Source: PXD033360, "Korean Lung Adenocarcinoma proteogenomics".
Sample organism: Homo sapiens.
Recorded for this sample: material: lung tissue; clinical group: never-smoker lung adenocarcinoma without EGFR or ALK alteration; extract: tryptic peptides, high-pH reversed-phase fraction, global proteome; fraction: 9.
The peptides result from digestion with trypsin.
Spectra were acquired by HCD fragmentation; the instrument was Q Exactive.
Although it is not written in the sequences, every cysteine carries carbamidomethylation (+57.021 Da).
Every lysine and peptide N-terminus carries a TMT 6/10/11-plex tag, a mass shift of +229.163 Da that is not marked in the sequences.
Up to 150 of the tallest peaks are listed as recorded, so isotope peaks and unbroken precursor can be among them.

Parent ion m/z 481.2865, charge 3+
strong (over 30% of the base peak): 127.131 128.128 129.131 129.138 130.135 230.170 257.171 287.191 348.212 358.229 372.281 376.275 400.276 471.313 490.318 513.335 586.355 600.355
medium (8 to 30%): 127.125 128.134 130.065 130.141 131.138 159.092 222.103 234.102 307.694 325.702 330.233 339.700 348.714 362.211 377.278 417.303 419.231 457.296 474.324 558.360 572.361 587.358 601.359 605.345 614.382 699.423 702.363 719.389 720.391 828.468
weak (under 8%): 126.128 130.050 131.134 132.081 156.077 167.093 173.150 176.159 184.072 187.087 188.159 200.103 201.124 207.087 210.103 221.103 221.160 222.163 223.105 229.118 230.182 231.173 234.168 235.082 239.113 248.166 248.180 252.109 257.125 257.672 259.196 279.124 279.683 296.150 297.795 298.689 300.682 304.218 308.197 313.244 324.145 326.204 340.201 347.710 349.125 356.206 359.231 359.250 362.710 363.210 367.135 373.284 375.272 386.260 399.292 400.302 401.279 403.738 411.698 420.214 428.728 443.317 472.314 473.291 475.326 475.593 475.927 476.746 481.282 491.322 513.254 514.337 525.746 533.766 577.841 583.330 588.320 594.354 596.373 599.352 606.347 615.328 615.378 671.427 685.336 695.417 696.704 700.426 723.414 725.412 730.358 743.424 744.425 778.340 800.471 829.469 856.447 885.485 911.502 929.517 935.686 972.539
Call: QIEVETHK [secure]
Modifications: only the fixed ones
Chemical formula: C58[13C]8H110N14[15N]2O19
Bond coverage: 7 of 7
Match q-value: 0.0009
Protein match: Cytoplasmic dynein 1 heavy chain 1 (DYNC1H1, Q14204)
Protein's organism: Homo sapiens
Residues whose order the peaks leave open: none
Annotated peaks:
230.170: whole tag
376.275: y1
600.355: b3
128.128: tag reporter
257.171: y2++
358.229: b1
130.135: tag reporter
127.131: tag reporter
129.138: tag reporter
471.313: b2
129.131: tag reporter
513.335: y2
699.423: b4
131.138: tag reporter
828.468: b5
130.141: tag reporter
601.359: b3 isotope
614.382: y3
307.694: y3++
128.134: tag reporter
377.278: y1 isotope
572.361: a3
362.211: y7+++
127.125: tag reporter
330.233: a1
829.469: b5 isotope
443.317: a2
472.314: b2 isotope
671.427: a4
126.128: tag reporter
743.424: y4
257.672: y2++ isotope
911.502: b6-H2O
514.337: y2 isotope
800.471: a5
700.426: b4 isotope
231.173: whole tag isotope
298.689: y3-H2O++
359.231: b1 isotope
725.412: y4-H2O
929.517: b6
308.197: y3++ isotope
481.282: precursor+++
596.373: y3-H2O
744.425: y4 isotope
359.250: y1-NH3
583.330: b3-NH3
131.134: tag reporter